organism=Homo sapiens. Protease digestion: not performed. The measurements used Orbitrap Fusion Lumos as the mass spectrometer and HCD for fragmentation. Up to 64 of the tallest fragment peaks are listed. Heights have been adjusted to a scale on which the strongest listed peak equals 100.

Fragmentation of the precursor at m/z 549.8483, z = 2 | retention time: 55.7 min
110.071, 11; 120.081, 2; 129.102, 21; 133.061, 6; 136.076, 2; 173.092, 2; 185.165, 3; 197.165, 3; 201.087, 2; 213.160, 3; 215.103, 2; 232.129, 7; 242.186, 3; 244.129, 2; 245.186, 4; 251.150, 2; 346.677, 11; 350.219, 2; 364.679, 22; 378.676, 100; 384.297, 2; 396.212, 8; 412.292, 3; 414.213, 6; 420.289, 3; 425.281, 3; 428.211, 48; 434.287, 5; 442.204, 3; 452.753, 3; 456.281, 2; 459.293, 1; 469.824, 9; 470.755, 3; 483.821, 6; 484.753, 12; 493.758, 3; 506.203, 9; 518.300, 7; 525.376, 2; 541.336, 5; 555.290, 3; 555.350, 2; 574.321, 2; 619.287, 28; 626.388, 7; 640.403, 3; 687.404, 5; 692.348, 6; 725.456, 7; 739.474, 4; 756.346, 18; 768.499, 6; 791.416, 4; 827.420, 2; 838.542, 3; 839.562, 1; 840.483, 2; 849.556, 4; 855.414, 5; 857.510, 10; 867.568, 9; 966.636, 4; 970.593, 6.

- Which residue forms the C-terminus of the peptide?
  Asparagine (N).

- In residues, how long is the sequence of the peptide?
  Residue count: 10.

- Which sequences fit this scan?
  #1 KLGILDKVVN (99%)

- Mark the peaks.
  133.061 y1, 215.103 y2-NH3, 232.129 y2, 242.186 b2, 384.297 a4, 412.292 b4, 425.281 b8-H2O^2, 434.287 b8^2, 459.293 y4, 483.821 b9^2, 525.376 b5, 541.336 prec-NH3^2, 574.321 y5, 640.403 b6, 687.404 y6, 768.499 b7, 840.483 y8-NH3, 849.556 b8-H2O, 857.510 y8, 867.568 b8, 966.636 b9, 970.593 y9